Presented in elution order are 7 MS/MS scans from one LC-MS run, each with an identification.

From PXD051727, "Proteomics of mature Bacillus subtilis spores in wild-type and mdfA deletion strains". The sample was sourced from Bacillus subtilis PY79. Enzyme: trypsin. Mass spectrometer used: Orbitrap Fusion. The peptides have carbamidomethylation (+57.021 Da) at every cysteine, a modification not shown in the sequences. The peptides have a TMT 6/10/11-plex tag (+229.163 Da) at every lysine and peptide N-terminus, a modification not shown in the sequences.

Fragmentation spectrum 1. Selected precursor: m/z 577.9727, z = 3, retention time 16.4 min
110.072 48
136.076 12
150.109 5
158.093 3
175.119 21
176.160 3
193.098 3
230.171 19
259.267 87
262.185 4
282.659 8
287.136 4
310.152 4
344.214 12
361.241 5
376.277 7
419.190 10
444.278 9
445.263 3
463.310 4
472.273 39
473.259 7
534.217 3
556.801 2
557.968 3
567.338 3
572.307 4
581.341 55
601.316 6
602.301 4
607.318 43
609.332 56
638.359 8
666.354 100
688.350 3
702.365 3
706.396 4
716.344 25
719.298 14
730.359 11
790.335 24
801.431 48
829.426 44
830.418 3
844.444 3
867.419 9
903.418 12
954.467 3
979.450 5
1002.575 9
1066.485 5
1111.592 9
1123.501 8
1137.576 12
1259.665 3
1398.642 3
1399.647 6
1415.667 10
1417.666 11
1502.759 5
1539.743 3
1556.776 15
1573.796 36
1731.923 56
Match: NEQEHFKGER (probable)
Explained intensity: 22%
Bonds covered: 6 of 9
Protein's organism: Bacillus subtilis
Order taken from the database: F6-E9
What each peak is:
110.072 48 immonium H
136.076 12 none
150.109 5 none
158.093 3 y1-NH3
175.119 21 y1
176.160 3 none
193.098 3 none
230.171 19 whole tag
259.267 87 none
262.185 4 none
282.659 8 none
287.136 4 y2-NH3
310.152 4 none
344.214 12 b1
361.241 5 none
376.277 7 none
419.190 10 none
444.278 9 none
445.263 3 a2
463.310 4 none
472.273 39 none
473.259 7 b2
534.217 3 none
556.801 2 none
557.968 3 none
567.338 3 none
572.307 4 p-NH3^3
581.341 55 none
601.316 6 b3
602.301 4 none
607.318 43 none
609.332 56 none
638.359 8 none
666.354 100 none
688.350 3 none
702.365 3 a4
706.396 4 none
716.344 25 none
719.298 14 none
730.359 11 b4
790.335 24 none
801.431 48 none
829.426 44 none
830.418 3 none
844.444 3 none
867.419 9 b5
903.418 12 none
954.467 3 none
979.450 5 none
1002.575 9 y6
1066.485 5 none
1111.592 9 none
1123.501 8 none
1137.576 12 none
1259.665 3 y8
1398.642 3 none
1399.647 6 none
1415.667 10 none
1417.666 11 none
1502.759 5 none
1539.743 3 none
1556.776 15 none
1573.796 36 none
1731.923 56 p
Probably mixed in: NQHGYLAGQDDER, charge 3, m/z 577.95; its peaks: y3 419.190, b2 472.273, y4 534.217, b3 609.332, b4 666.354, y6 719.298, y7 790.335, y8 903.418, y9 1066.485, y10 1123.501

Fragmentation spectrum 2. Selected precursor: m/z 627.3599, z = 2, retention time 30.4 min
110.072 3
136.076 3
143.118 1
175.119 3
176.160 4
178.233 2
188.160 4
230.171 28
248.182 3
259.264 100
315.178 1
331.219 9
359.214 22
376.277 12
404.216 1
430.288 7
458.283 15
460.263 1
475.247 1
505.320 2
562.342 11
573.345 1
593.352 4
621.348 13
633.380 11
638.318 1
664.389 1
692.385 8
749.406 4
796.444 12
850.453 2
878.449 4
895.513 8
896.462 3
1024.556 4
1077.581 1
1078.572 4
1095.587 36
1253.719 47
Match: EVYAGEK (confident)
Explained intensity: 56%
Bonds covered: 6 of 6
Protein's organism: Bacillus subtilis
Order taken from the database: none
What each peak is:
110.072 3 none
136.076 3 immonium Y
143.118 1 none
175.119 3 none
176.160 4 none
178.233 2 none
188.160 4 none
230.171 28 whole tag
248.182 3 none
259.264 100 none
315.178 1 none
331.219 9 a1
359.214 22 b1
376.277 12 y1
404.216 1 none
430.288 7 a2
458.283 15 b2
460.263 1 none
475.247 1 none
505.320 2 y2
562.342 11 y3
573.345 1 none
593.352 4 a3
621.348 13 b3
633.380 11 y4
638.318 1 none
664.389 1 a4
692.385 8 b4
749.406 4 b5
796.444 12 y5
850.453 2 a6
878.449 4 b6
895.513 8 y6
896.462 3 none
1024.556 4 none
1077.581 1 none
1078.572 4 none
1095.587 36 none
1253.719 47 p

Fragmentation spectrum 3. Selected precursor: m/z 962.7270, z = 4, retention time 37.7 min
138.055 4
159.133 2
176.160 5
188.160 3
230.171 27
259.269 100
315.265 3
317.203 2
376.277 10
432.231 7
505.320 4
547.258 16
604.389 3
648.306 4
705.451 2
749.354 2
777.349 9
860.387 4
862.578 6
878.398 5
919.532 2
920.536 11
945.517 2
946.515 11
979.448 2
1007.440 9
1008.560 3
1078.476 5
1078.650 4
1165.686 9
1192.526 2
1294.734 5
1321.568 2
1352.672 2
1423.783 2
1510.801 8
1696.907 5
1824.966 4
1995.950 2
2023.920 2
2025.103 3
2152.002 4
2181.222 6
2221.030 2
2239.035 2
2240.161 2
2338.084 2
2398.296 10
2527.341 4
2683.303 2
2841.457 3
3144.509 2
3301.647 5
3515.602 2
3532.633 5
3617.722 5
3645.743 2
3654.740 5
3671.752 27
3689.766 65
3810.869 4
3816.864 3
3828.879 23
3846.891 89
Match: SDDTETEANEESEKQSVSEESSEKEK (confident)
Explained intensity: 32%
Bonds covered: 22 of 25
Protein's organism: Bacillus subtilis
Order taken from the database: S12-K14, S22-E23
What each peak is:
138.055 4 none
159.133 2 none
176.160 5 none
188.160 3 none
230.171 27 whole tag
259.269 100 none
315.265 3 none
317.203 2 b1
376.277 10 y1
432.231 7 b2
505.320 4 y2
547.258 16 b3
604.389 3 none
648.306 4 b4
705.451 2 none
749.354 2 a5
777.349 9 b5
860.387 4 b6-H2O
862.578 6 y3
878.398 5 b6
919.532 2 none
920.536 11 none
945.517 2 none
946.515 11 none
979.448 2 a7
1007.440 9 b7
1008.560 3 none
1078.476 5 b8
1078.650 4 y5
1165.686 9 y6
1192.526 2 b9
1294.734 5 y7
1321.568 2 b10
1352.672 2 none
1423.783 2 y8
1510.801 8 y9
1696.907 5 y11
1824.966 4 y12
1995.950 2 none
2023.920 2 none
2025.103 3 none
2152.002 4 b15
2181.222 6 none
2221.030 2 b16-H2O
2239.035 2 b16
2240.161 2 none
2338.084 2 b17
2398.296 10 y15
2527.341 4 y16
2683.303 2 none
2841.457 3 y19
3144.509 2 none
3301.647 5 y23
3515.602 2 none
3532.633 5 none
3617.722 5 none
3645.743 2 none
3654.740 5 none
3671.752 27 none
3689.766 65 none
3810.869 4 none
3816.864 3 none
3828.879 23 none
3846.891 89 none

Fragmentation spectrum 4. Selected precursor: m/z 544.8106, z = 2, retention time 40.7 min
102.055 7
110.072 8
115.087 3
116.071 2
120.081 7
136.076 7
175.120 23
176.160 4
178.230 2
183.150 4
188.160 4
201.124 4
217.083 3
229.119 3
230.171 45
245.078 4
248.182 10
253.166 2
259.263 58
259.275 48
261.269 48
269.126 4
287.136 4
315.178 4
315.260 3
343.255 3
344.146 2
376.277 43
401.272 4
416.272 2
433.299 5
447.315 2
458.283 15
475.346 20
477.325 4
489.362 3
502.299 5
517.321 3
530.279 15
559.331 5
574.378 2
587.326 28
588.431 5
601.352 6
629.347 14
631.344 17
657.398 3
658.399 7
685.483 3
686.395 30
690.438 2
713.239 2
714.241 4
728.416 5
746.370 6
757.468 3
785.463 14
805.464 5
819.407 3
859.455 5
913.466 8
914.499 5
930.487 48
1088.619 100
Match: LDEVVER (confident)
Explained intensity: 42%
Bonds covered: 6 of 6
Protein's organism: Bacillus subtilis
Order taken from the database: none
What each peak is:
102.055 7 immonium E
110.072 8 none
115.087 3 none
116.071 2 none
120.081 7 none
136.076 7 none
175.120 23 y1
176.160 4 none
178.230 2 none
183.150 4 none
188.160 4 none
201.124 4 none
217.083 3 none
229.119 3 none
230.171 45 whole tag
245.078 4 none
248.182 10 none
253.166 2 none
259.263 58 none
259.275 48 none
261.269 48 none
269.126 4 none
287.136 4 y2-NH3
315.178 4 none
315.260 3 a1
343.255 3 b1
344.146 2 DEV internal
376.277 43 none
401.272 4 none
416.272 2 none
433.299 5 none
447.315 2 none
458.283 15 b2
475.346 20 none
477.325 4 none
489.362 3 none
502.299 5 y4
517.321 3 none
530.279 15 none
559.331 5 a3
574.378 2 none
587.326 28 b3
588.431 5 none
601.352 6 none
629.347 14 none
631.344 17 y5
657.398 3 none
658.399 7 a4
685.483 3 none
686.395 30 b4
690.438 2 none
713.239 2 none
714.241 4 none
728.416 5 none
746.370 6 y6
757.468 3 a5
785.463 14 b5
805.464 5 none
819.407 3 none
859.455 5 none
913.466 8 none
914.499 5 b6
930.487 48 none
1088.619 100 p

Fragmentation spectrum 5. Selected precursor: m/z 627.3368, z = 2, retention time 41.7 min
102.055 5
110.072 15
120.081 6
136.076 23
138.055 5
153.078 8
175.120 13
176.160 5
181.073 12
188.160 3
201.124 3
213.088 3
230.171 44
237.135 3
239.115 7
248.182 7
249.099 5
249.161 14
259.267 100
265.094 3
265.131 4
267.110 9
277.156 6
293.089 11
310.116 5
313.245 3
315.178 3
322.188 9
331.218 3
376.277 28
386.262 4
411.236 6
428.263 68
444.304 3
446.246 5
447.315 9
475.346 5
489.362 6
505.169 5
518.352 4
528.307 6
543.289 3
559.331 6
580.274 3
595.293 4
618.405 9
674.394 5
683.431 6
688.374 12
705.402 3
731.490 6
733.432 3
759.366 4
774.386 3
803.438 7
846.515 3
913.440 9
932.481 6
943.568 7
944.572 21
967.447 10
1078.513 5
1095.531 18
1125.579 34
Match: TLTEEEFR (probable)
Explained intensity: 16%
Bonds covered: 6 of 7
Protein's organism: Bacillus subtilis
Order taken from the database: T3-E4
What each peak is:
102.055 5 immonium E
110.072 15 none
120.081 6 immonium F
136.076 23 none
138.055 5 none
153.078 8 none
175.120 13 y1
176.160 5 none
181.073 12 none
188.160 3 none
201.124 3 none
213.088 3 none
230.171 44 whole tag
237.135 3 none
239.115 7 none
248.182 7 none
249.099 5 none
249.161 14 none
259.267 100 none
265.094 3 none
265.131 4 none
267.110 9 none
277.156 6 none
293.089 11 none
310.116 5 none
313.245 3 none
315.178 3 none
322.188 9 y2
331.218 3 b1
376.277 28 none
386.262 4 none
411.236 6 none
428.263 68 none
444.304 3 b2
446.246 5 none
447.315 9 none
475.346 5 none
489.362 6 none
505.169 5 none
518.352 4 none
528.307 6 none
543.289 3 none
559.331 6 none
580.274 3 y4
595.293 4 none
618.405 9 none
674.394 5 b4
683.431 6 none
688.374 12 none
705.402 3 none
731.490 6 none
733.432 3 none
759.366 4 none
774.386 3 none
803.438 7 b5
846.515 3 none
913.440 9 none
932.481 6 b6
943.568 7 none
944.572 21 none
967.447 10 none
1078.513 5 none
1095.531 18 none
1125.579 34 none

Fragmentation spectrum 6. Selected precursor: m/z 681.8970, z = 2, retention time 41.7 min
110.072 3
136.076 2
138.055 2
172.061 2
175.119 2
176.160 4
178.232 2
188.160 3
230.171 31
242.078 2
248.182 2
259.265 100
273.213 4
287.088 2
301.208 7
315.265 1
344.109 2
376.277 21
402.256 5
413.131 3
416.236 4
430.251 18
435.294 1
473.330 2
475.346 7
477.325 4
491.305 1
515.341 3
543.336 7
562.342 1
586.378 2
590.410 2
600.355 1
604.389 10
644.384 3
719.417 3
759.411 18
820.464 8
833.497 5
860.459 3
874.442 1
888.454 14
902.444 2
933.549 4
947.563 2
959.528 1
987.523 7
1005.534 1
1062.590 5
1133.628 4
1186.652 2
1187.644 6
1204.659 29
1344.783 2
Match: AEITDEVK (confident)
Explained intensity: 47%
Bonds covered: 7 of 7
Protein's organism: Bacillus subtilis
Order taken from the database: none
What each peak is:
110.072 3 none
136.076 2 none
138.055 2 none
172.061 2 none
175.119 2 none
176.160 4 none
178.232 2 none
188.160 3 none
230.171 31 whole tag
242.078 2 none
248.182 2 none
259.265 100 none
273.213 4 a1
287.088 2 none
301.208 7 b1
315.265 1 none
344.109 2 none
376.277 21 y1
402.256 5 a2
413.131 3 none
416.236 4 none
430.251 18 b2
435.294 1 none
473.330 2 none
475.346 7 y2
477.325 4 none
491.305 1 none
515.341 3 a3
543.336 7 b3
562.342 1 none
586.378 2 y3-H2O
590.410 2 none
600.355 1 none
604.389 10 y3
644.384 3 b4
719.417 3 y4
759.411 18 b5
820.464 8 y5
833.497 5 none
860.459 3 a6
874.442 1 none
888.454 14 b6
902.444 2 none
933.549 4 y6
947.563 2 none
959.528 1 a7
987.523 7 b7
1005.534 1 none
1062.590 5 y7
1133.628 4 none
1186.652 2 none
1187.644 6 none
1204.659 29 none
1344.783 2 none

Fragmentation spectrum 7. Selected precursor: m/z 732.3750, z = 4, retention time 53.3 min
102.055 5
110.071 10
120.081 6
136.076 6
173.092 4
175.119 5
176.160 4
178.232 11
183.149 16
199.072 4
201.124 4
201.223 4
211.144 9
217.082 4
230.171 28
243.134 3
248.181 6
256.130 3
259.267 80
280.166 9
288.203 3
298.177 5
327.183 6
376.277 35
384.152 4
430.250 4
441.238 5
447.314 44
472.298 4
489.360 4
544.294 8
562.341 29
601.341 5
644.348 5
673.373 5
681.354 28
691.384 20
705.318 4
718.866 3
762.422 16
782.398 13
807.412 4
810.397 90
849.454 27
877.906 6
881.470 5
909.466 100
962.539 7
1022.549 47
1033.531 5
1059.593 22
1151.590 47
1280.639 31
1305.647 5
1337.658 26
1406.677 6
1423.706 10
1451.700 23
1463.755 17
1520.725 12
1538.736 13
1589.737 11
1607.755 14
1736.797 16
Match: AENHEVIEEGNSSELPLSAEDAK (confident)
Explained intensity: 78%
Bonds covered: 20 of 22
Protein's organism: Bacillus subtilis
Order taken from the database: A1-E2, S13-E14
What each peak is:
102.055 5 immonium E
110.071 10 immonium H
120.081 6 none
136.076 6 none
173.092 4 none
175.119 5 none
176.160 4 none
178.232 11 none
183.149 16 LP-CO internal
199.072 4 SE-H2O internal
201.124 4 LS internal
201.223 4 none
211.144 9 LP internal
217.082 4 SE internal
230.171 28 whole tag
243.134 3 IE internal
248.181 6 none
256.130 3 none
259.267 80 none
280.166 9 PLS-H2O internal
288.203 3 none
298.177 5 PLS internal
327.183 6 none
376.277 35 y1
384.152 4 none
430.250 4 b2
441.238 5 none
447.314 44 y2
472.298 4 none
489.360 4 none
544.294 8 b3
562.341 29 y3
601.341 5 none
644.348 5 none
673.373 5 y4-H2O
681.354 28 b4
691.384 20 y4
705.318 4 none
718.866 3 none
762.422 16 y5
782.398 13 a5
807.412 4 none
810.397 90 b5
849.454 27 y6
877.906 6 b14^2
881.470 5 a6
909.466 100 b6
962.539 7 y7
1022.549 47 b7
1033.531 5 none
1059.593 22 y8
1151.590 47 b8
1280.639 31 b9
1305.647 5 none
1337.658 26 b10
1406.677 6 none
1423.706 10 a11
1451.700 23 b11
1463.755 17 none
1520.725 12 b12-H2O
1538.736 13 b12
1589.737 11 none
1607.755 14 b13-H2O
1736.797 16 b14-H2O